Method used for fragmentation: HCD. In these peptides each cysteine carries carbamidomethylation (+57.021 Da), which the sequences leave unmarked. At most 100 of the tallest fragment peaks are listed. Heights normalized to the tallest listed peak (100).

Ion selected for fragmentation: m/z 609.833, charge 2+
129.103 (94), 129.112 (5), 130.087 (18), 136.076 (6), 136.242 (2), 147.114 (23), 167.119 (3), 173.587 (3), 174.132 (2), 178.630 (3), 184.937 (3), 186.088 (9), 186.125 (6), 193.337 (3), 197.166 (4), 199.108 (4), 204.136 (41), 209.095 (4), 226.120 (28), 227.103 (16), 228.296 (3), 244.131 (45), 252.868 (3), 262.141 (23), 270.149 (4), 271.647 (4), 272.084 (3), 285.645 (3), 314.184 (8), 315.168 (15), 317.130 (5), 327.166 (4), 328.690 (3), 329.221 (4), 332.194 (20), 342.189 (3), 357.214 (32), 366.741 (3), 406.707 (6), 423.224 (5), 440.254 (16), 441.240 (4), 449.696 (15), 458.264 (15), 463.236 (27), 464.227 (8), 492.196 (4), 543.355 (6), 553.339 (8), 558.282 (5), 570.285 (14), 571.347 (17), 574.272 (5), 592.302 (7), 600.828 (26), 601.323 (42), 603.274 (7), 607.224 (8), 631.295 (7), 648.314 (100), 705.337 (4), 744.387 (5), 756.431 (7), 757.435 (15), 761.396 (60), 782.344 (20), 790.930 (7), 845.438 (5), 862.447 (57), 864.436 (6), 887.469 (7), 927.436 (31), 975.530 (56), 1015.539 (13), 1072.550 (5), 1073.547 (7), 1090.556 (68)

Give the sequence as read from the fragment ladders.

Taking the precursor at m/z 609.833 with its charge of 2+, we get a neutral mass of 1217.651 Da.

The y-ion series, read from the C-terminus, with a start of 19.018 (water plus a proton):
y1 147.114: +128.096 = K
y2 204.136: +57.022 = G
y3 332.194: +128.058 = Q
y4 463.236: +131.042 = M
y6 648.314: +185.078 = tentatively A + N, or G + Q, order unknown
y7 761.396: +113.082 = L/I
y8 862.447: +101.051 = T
y9 975.530: +113.083 = L/I
y10 1090.556: +115.026 = D
MH+ exceeds the last y ion by 128.10, corresponding to K

b ladder (N-terminus first), start = proton (1.007):
b2 244.131: +243.124 = tentatively D + K, or R + S, order unknown
b3 357.214: +113.083 = L/I
b4 458.264: +101.050 = T
b5 571.347: +113.083 = L/I
b7 756.431: +185.084 = tentatively A + N, or G + Q, order unknown
b8 887.469: +131.038 = M
b9 1015.539: +128.070 = Q
b10 1072.550: +57.011 = G
Subtract the last b ion from the whole peptide (MH+, less water): 128.10 = K

What the steps support is KDLTL[185.084 Da]MQGK; they leave the rest open. L = Leu or Ile.

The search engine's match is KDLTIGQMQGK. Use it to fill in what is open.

GQ accounts for the 185.084 gap (calc. 185.080).
Whole peptide: calculated 1217.644 Da, measured 1217.651.

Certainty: 99%
Fragment matches:
129.103,y(1)-H2O
130.087,y(1)-NH3
147.114,y(1)
186.088,int GQ
186.125,y(2)-H2O
204.136,y(2)
226.120,b(2)-H2O
227.103,b(2)-NH3
244.131,b(2)
314.184,y(3)-H2O
315.168,y(3)-NH3
317.130,int GQM
329.221,a(3)
332.194,y(3)
357.214,b(3)
440.254,b(4)-H2O
441.240,b(4)-NH3
458.264,b(4)
463.236,y(4)
543.355,a(5)
553.339,b(5)-H2O
571.347,b(5)
574.272,y(5)-NH3
600.828,prec-H2O++
601.323,prec-NH3++
631.295,y(6)-NH3
648.314,y(6)
756.431,b(7)
761.396,y(7)
862.447,y(8)
887.469,b(8)
975.530,y(9)
1015.539,b(9)
1072.550,b(10)
1073.547,y(10)-NH3
1090.556,y(10)